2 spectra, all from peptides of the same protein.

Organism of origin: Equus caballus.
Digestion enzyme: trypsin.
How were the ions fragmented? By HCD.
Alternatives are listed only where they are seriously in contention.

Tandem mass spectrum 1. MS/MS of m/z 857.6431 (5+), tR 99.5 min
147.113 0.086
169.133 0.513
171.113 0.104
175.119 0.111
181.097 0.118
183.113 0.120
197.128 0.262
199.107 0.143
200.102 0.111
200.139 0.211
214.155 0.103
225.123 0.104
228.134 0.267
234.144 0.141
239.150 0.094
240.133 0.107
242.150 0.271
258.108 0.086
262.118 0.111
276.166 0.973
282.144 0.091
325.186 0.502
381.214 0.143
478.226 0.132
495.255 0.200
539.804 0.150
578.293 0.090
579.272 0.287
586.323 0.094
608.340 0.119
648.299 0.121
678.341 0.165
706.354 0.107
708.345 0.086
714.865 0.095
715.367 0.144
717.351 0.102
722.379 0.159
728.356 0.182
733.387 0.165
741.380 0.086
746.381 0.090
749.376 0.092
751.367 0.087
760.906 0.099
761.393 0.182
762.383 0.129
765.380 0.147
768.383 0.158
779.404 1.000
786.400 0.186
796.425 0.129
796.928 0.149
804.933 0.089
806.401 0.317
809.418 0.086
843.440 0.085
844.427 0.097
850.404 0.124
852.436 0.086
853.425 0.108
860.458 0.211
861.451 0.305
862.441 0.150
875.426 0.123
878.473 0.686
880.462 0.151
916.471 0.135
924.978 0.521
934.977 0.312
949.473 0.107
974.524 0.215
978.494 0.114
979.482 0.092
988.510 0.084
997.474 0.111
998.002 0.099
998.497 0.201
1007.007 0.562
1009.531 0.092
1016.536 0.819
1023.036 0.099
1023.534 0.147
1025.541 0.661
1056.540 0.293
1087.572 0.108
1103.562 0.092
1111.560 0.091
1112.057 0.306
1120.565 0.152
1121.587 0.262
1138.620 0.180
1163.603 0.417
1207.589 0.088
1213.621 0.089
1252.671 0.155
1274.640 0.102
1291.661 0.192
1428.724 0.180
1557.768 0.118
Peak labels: 175.119 [y1+ +R], 276.166 [y2+ +T], 478.226 [y4+ +SD], 579.272 [y5+ +T], 678.341 [y6+ +V], 749.376 [y7+ +A], 806.401 [y8+ +G], 1016.536 [y10+ +PL], 1163.603 [y11+ +F], 1291.661 [y12+ +Q], 1428.724 [y13+ +H], 714.865 [y13++], 1557.768 [y14+ +E], 934.977 [y17++ +PTI], 978.494 [y18++ +S], 1007.007 [y19++ +G], 1056.540 [y20++ +V], 1120.565 [y21++ +Q], 809.418 [y37^5], 242.150 [b2+ +LQ], 586.323 [b5+ +TKD], 733.387 [b6+ +F], 861.451 [b7+ +Q], 974.524 [b8+ +L], 1121.587 [b9+ +F], 760.906 [b13++], 796.425 [b14++ +A], 860.458 [b15++ +Q], 924.978 [b16++ +E], 1023.036 [b18++ +PV], 1274.640 [y12-NH3+], 706.354 [y13-NH3++], 998.002 [y19-H2O++], 1111.560 [y21-H2O++], 1112.057 [y21-NH3++], 225.123 [b2-NH3+], 325.186 [b3-H2O+], 843.440 [b7-H2O+], 844.427 [b7-NH3+], 916.471 [b16-NH3++], 214.155 [a2+], 169.133 [int(PV-CO)], 171.113 [int(VA)], 181.097 [int(PT-H2O)], 197.128 [int(PV)], 199.107 [int(PT)], 200.102 [int(AQ)], 200.139 [int(VQ-CO)], 228.134 [int(VQ)], 258.108 [int(QE)], 578.293 [int(PTIEH)], 715.367 [y13++ isotope], 796.928 [b14++ isotope], 998.497 [y19-H2O++ isotope], 1023.534 [b18++ isotope]
Best hit: LQTKDFQLFKDGVAQEPVQVGSPTIEHQFPLGAVTSDTR
Chance of being right: 0.99
Further peaks fit a co-eluting peptide: QKVEATEPTTSFNLFVGNLNFSK/3 at m/z 857.78, with 147.113 [y1+], 234.144 [y2+], 381.214 [y3+], 495.255 [y4+], 608.340 [y5+], 722.379 [y6+], 779.404 [y7+], 786.400 [b7+], 878.473 [y8+], 1025.541 [y9+], 1138.620 [y10+], 1252.671 [y11+]

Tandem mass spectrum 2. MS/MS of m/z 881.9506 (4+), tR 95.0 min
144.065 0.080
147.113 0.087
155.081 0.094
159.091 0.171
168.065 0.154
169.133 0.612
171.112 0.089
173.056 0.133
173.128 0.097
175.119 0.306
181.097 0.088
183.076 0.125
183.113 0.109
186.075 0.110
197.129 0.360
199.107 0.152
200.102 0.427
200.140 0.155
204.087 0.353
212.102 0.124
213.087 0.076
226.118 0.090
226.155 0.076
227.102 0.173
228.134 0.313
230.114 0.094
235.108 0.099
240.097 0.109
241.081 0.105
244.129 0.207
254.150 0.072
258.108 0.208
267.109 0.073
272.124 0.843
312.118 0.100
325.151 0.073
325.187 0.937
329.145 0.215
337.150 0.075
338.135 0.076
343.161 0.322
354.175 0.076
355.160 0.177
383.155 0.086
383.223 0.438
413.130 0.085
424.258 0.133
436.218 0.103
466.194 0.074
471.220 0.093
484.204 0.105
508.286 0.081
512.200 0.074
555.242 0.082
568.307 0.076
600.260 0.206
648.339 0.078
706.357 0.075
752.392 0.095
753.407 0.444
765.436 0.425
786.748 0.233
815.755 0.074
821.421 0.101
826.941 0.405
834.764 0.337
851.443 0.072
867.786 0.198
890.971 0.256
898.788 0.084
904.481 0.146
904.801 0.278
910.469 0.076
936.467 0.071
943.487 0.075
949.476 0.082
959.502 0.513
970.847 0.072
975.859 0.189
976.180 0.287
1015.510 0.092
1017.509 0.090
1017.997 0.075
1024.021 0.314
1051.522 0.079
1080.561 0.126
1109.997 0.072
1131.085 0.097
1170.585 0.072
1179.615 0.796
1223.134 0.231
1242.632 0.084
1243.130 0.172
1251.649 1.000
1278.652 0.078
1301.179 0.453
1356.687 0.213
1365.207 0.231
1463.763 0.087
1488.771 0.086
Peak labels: 175.119 [y1+ +R], 508.286 [y4+ +GLY], 765.436 [y6+ +TR], 383.223 [y6++], 648.339 [y12++], 753.407 [y14++ +PL], 826.941 [y15++ +F], 890.971 [y16++ +Q], 959.502 [y17++ +H], 1024.021 [y18++ +E], 1080.561 [y19++ +I], 1131.085 [y20++ +T], 1179.615 [y21++ +P], 786.748 [y21+++], 1223.134 [y22++ +S], 815.755 [y22+++], 1251.649 [y23++ +G], 834.764 [y23+++], 1301.179 [y24++ +V], 867.786 [y24+++], 1365.207 [y25++ +Q], 910.469 [y25+++], 943.487 [y26+++ +V], 173.056 [b2+ +DG], 272.124 [b3+ +V], 343.161 [b4+ +A], 471.220 [b5+ +Q], 600.260 [b6+ +E], 949.476 [y8-H2O+], 1051.522 [y9-NH3+], 1278.652 [y12-NH3+], 1488.771 [y14-NH3+], 1015.510 [y18-NH3++], 1242.632 [y23-H2O++], 1243.130 [y23-NH3++], 1356.687 [y25-NH3++], 325.151 [b4-H2O+], 1170.585 [b23-H2O++], 244.129 [a3+], 169.133 [int(PV-CO)], 171.112 [int(VA)], 181.097 [int(PT-H2O)], 197.129 [int(PV)], 199.107 [int(PT)], 200.102 [int(AQ)], 200.140 [int(VQ-CO)], 227.102 [int(EP)], 228.134 [int(VQ)], 230.114 [int(QE-CO)], 240.097 [int(QE-H2O)], 258.108 [int(QE)], 267.109 [int(EH)], 325.187 [int(PVQ)], 329.145 [int(AQE)], 337.150 [int(QEP-H2O)], 355.160 [int(QEP)], 424.258 [int(PVQV)], 568.307 [int(PVQVGS)], 706.357 [int(PTIEHQ)]
Best hit: DGVAQEPVQVGSPTIEHQFPLGAVTSDTRGLYR
Chance of being right: 0.99

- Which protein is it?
  Alpha-1-B glycoprotein (A1BG, F6VJR6).

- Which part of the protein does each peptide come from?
  LQTKDFQLFKDGVAQEPVQVGSPTIEHQFPLGAVTSDTR (53-91), DGVAQEPVQVGSPTIEHQFPLGAVTSDTRGLYR (63-95).

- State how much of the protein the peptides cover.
  8%, that is 43 of 506 residues.